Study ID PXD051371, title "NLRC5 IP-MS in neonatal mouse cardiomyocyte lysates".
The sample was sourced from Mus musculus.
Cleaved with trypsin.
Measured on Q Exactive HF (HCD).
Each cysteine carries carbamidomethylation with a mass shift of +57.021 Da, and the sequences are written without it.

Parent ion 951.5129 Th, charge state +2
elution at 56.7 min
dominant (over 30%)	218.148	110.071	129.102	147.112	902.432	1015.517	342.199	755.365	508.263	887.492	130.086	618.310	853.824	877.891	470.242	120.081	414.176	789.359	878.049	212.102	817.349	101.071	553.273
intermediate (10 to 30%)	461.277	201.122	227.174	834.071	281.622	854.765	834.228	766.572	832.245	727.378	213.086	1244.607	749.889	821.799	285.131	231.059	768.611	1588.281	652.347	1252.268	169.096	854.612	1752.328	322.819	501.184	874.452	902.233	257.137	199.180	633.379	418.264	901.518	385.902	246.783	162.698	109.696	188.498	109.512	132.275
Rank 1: unknown
Observed mass: 1901.011 Da